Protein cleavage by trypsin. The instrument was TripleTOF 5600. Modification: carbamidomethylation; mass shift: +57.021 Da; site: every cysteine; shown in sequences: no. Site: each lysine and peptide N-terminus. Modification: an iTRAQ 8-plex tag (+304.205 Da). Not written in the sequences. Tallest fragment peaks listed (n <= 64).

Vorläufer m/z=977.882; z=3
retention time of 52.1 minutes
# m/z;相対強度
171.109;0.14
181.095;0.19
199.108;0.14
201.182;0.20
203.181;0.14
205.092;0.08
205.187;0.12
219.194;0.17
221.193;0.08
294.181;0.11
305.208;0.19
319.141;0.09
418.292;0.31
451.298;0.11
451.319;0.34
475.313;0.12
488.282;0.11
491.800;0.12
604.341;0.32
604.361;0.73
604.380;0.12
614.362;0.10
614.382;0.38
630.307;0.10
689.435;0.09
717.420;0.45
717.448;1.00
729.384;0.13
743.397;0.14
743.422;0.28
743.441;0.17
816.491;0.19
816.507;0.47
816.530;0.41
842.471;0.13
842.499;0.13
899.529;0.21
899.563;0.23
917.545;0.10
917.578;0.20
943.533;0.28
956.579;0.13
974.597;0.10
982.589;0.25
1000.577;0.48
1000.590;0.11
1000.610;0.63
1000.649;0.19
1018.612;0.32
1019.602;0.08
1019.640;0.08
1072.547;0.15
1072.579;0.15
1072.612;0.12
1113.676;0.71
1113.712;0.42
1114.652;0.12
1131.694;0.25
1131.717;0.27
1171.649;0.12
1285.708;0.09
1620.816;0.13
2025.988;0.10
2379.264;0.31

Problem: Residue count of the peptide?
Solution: A total of 21 residues.

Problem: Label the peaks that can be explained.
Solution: y1 +K at 451.319 | y2 +Y at 614.382 | y3 +E at 743.422 | y4 +V at 842.499 | y5 +T at 943.533 | y6 +E at 1072.579 | y7 +V at 1171.649 | y8 +N at 1285.708 | b1 +L at 418.292 | b2 +G at 475.313 | b3 +E at 604.361 | b4 +I at 717.448 | b5 +V at 816.507 | b6 +T at 917.545 | b7 +T at 1018.612 | b8 +I at 1131.694 | b6-H2O at 899.563 | b7-H2O at 1000.590 | b8-H2O at 1113.676 | internal-PT at 199.108 | internal-GFN at 319.141

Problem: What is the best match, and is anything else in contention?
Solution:
1. LGEIVTTIPTIGFNVETVEYK, firm, 99%

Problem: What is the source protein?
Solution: ADP ribosylation factor 5 (ARF5, A0ABI7WVU2), residues 121 to 141; the same sequence is also encoded elsewhere (other genes: 3).